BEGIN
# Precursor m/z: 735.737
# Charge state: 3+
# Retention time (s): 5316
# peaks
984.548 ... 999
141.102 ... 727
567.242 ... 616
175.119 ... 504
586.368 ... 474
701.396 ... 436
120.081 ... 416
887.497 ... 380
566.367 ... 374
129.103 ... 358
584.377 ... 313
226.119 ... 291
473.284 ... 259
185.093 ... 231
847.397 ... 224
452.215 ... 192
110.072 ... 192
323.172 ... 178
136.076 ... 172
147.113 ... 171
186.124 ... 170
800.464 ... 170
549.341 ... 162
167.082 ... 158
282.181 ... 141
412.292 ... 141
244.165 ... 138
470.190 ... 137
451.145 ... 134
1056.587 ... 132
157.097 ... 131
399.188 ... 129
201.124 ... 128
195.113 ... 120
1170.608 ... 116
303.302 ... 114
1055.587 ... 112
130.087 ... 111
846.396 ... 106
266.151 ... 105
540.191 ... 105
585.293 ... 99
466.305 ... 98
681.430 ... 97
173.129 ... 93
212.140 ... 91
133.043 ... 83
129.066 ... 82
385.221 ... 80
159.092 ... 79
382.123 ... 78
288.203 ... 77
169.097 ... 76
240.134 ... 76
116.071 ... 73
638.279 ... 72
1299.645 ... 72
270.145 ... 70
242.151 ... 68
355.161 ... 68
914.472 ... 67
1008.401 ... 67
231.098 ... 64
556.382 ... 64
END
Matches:
* (+57.02)-KILATPPQEDAPSVDIANIR, 85%
* K(+57.02)ILATPPQEDAPSVDIANIR, 5%
Modified residues: carbamidomethylation on the N-terminus
Explained intensity: 70%
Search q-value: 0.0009
Protein match: Transketolase (Tkt, P40142)
Species: Mus musculus
Measured neutral mass: 2204.189 Da
Fragment annotation under the best match: 141.102 is b2-H2O++ | 157.097 is int(PS-CO) | 167.082 is int(PS-H2O) | 169.097 is int(AP) | 175.119 is y1 | 185.093 is int(PS) | 186.124 is b1 | 195.113 is int(PP) | 226.119 is int(PQ) | 270.145 is int(ATP) | 282.181 is b2-NH3 | 288.203 is y2 | 323.172 is int(PPQ) | 355.161 is int(PQE) | 385.221 is y3-NH3 | 399.188 is int(PSVD) | 412.292 is b3 | 452.215 is int(PPQE) | 466.305 is b4-NH3 | 470.190 is int(PQED) | 473.284 is y4 | 556.382 is a5 | 566.367 is b5-H2O | 567.242 is int(PPQED) | 584.377 is b5 | 586.368 is y5 | 638.279 is int(PPQEDA) | 681.430 is b6 | 701.396 is y6 | 800.464 is y7 | 887.497 is y8 | 984.548 is y9 | 1055.587 is y10 | 1056.587 is y10 isotope | 1170.608 is y11 | 1299.645 is y12

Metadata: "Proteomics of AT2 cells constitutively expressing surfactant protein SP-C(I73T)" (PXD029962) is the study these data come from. Sample species: Mus musculus. Sample conditions: strain: C57BL/6J; material: isolated lung alveolar type 2 cells; genotype: wild type (WT/CreERT). Cleaved with trypsin. Fragmentation by HCD; spectra measured on Q Exactive HF.